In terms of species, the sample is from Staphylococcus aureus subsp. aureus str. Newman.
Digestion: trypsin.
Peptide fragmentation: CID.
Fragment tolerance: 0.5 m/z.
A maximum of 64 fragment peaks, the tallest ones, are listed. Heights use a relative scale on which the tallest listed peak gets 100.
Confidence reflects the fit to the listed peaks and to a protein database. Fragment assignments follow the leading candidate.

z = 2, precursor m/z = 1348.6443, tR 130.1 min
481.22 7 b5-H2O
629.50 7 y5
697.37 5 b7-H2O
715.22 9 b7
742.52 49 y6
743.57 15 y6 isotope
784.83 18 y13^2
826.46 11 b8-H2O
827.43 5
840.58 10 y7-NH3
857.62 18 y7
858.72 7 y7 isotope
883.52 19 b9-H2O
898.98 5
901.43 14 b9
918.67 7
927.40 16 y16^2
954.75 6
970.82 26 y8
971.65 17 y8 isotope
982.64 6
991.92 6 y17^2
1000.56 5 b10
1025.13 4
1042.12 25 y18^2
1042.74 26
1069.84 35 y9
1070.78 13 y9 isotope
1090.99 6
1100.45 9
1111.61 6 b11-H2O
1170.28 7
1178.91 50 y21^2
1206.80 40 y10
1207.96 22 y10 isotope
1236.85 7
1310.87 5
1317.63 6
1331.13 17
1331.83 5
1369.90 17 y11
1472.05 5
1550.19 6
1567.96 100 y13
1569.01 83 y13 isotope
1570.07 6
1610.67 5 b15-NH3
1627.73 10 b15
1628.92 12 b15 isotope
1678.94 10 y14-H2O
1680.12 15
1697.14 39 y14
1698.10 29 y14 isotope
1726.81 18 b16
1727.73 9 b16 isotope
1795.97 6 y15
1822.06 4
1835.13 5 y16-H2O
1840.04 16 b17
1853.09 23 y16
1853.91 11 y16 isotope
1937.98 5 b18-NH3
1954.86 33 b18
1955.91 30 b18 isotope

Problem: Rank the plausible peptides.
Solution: [-17.0265]-QNDSADTEGVEPTYHVLDLQNVLR [high, 99%]

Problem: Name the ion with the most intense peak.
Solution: mz=1567.96; ion=y13; description=the last 13 residues (PTYHVLDLQNVLR), charge 1+